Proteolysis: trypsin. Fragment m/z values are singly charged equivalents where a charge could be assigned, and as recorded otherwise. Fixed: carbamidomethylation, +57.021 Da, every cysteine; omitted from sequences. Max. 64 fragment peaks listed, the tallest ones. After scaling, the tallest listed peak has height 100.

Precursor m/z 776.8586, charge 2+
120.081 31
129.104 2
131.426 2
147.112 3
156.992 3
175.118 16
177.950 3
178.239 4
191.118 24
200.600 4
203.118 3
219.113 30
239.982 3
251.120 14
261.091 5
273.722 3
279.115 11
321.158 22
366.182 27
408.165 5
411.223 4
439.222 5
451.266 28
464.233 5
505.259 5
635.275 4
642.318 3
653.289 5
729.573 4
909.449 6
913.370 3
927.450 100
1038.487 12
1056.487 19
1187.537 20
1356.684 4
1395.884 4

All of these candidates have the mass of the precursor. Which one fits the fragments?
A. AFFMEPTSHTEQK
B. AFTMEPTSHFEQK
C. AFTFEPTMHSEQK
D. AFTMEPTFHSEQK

A

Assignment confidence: 0.99
Annotated peaks:
147.112	y1
505.259	y4
642.318	y5
927.450	y8
464.233	y8 2+
1056.487	y9
1187.537	y10
219.113	b2
366.182	b3
909.449	y8-H2O
1038.487	y9-H2O
191.118	a2
251.120	int FM-CO
261.091	int ME
279.115	int FM
653.289	int PTSHTE
120.081	imm(F)